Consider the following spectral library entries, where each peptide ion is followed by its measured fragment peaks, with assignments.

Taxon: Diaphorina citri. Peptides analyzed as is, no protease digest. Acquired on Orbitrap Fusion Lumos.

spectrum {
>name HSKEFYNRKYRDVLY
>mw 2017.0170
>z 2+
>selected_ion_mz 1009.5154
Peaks
1001.006[9999] parent-NH3^2
928.484[7174]
813.402[6770] b12^2 isotope
110.071[6102] imm(H)
812.902[5829] b12^2
927.985[5276]
225.098[4965] b2
1000.510[2944] parent-H2O^2
919.476[2830] b14^2 isotope
992.493[2485]
804.391[2325] b12-NH3^2
905.480[2086]
768.899[1984] y11^2
129.102[1921]
764.393[1921]
918.977[1854] b14^2
910.966[1782] b14-NH3^2 isotope
904.981[1672]
755.892[1612] b11^2 isotope
755.387[1547] b11^2
854.426[1523] b13-NH3^2 isotope
910.468[1462] b14-NH3^2
966.548[1448]
989.004[1414]
992.000[1317]
853.926[1307] b13-NH3^2
956.521[1196] y7
862.934[1192]
464.224[1163] b4-H2O
941.489[1086]
197.103[1063] a2
862.445[1058] b13^2
897.474[1008] y13^2
777.411[987]
1074.515[980]
889.460[920]
795.879[903]
848.939[901]
840.432[890]
831.427[887]
}
Confidence: confident

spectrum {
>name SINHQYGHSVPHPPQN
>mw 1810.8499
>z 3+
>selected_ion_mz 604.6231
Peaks
455.223[9999] y4
173.128[5629] a2
110.071[5122] imm(H)
207.123[3044] internal PH-CO
438.196[3044] y4-NH3
129.102[2837]
358.172[2412] y3
503.727[1731] b9-H2O^2
226.116[1421] internal PQ
235.119[1334] internal PH
323.172[1279] internal PPQ
443.146[1227]
493.252[1114] internal INHQ
479.088[1099]
507.089[1070]
512.732[1031] b9^2
252.109[1020] internal NH
525.093[1012]
192.065[1000]
222.099[981]
481.096[947]
553.261[946] b10-H2O^2
133.060[884] y1
527.100[882]
689.335[816] y6
244.092[810] y2-NH3
341.144[796] y3-NH3
221.092[724] internal YG
800.366[711] b7
469.213[707] b8^2
281.094[668]
201.123[644] b2
220.153[624]
243.108[617] y2-H2O
452.223[596] b4
679.325[581] b12^2
195.112[577] internal PP
151.038[576]
580.287[445] b5
136.075[356] imm(Y)
}
Confidence: confident

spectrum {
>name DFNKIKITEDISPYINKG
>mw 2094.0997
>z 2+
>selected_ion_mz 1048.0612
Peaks
129.102[9999]
618.323[4532] b5
691.376[4449] y6
243.145[4335] internal NK
226.118[4060]
318.176[3767] y3
136.075[3467] imm(Y)
192.065[3315]
110.071[3015]
261.123[2433] internal PY
1477.777[2324] y13
204.087[2304]
1236.620[2190] y11
138.055[2179]
505.238[2068] b4
778.405[1802] y7
186.075[1759]
600.317[1757] b5-H2O
1404.741[1701] b12
235.111[1698] a2
126.055[1658]
263.105[1629] b2
859.509[1540] b7
377.151[1526] b3
1349.710[1438] y12
1204.627[1403] b10
193.075[1367]
233.131[1338] internal PY-CO
488.250[1309] internal PYIN
431.266[1303] y4
1039.543[1298] parent-NH3^2
891.491[1219] y8
169.099[1205]
204.136[1201] y2
616.349[1193] internal PYINK
601.311[1187]
1478.811[1156]
168.067[1102]
1590.895[1067] y14
120.082[983] imm(F)
}
Confidence: confident

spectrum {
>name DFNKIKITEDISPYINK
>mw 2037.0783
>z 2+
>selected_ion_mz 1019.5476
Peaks
129.102[9999] y1-H2O
261.157[5371] y2
634.356[5224] y5
618.325[4755] b5
226.118[4065]
136.076[3737] imm(Y)
243.145[3010] y2-H2O
261.125[2820] internal PY
110.071[2780]
235.107[2517] a2
263.101[2276] b2
192.065[2269]
1292.678[2199] y11
1179.586[2180] y10
374.243[2153] y3
1420.761[2109] y12
721.394[1874] y6
600.315[1722] b5-H2O
233.128[1648] internal PY-CO
859.506[1643] b7
377.143[1532] b3
505.242[1528] b4
1011.526[1510]
169.097[1432]
126.055[1306]
1404.751[1293] b12
1027.560[1289]
834.471[1278] y7
240.137[1254]
204.088[1199]
488.226[1188]
601.311[1160]
1011.038[1027] parent-NH3^2
1205.644[990]
962.530[987]
575.269[983]
138.055[970]
617.338[955] y5-NH3
186.077[925]
787.425[893]
}
Confidence: confident